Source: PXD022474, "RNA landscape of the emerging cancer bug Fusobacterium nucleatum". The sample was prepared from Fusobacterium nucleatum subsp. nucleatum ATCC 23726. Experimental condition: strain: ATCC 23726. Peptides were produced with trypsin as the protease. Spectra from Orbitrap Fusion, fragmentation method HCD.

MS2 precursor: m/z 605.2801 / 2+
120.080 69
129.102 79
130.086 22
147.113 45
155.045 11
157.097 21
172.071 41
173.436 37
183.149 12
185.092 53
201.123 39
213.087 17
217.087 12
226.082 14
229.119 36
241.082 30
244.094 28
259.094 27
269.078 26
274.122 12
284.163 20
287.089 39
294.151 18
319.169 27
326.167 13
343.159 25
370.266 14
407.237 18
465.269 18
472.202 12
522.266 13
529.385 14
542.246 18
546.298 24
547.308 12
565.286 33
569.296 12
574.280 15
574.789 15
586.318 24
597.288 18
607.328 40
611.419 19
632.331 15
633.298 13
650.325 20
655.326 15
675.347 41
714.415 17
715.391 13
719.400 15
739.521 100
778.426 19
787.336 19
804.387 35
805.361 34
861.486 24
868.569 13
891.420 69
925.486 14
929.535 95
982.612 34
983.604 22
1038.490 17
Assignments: y3 +SGR (319.169), y5 +NL (546.298), y6 +E (675.347), y7 +E (804.387), y8 +S (891.420), y9 +F (1038.490), b2 +GN (172.071), b2-NH3 (155.045), F immonium (120.080)
Candidate peptides:
#1 GNFSEENLSGR | secure, 99%
Theoretical neutral mass: 1208.5422 Da
Bond coverage: 6 of 10
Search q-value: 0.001
From protein: Pseudouridine synthase (HMPREF0397_0408, D5RB23)
Protein positions: 186-196
Taxon: Fusobacterium nucleatum
Observed mass: 1208.546 Da
Residues whose order the peaks leave open: G1-N2, N7-L8, S9-R11
Apparently also in the isolation window: VENEPIIIRK, 2+, precursor 605.86. Ions: y1 (147.113), b2 (229.119), b4 (472.202), y4 (529.385), y6 (739.521), y7 (868.569), y8 (982.612)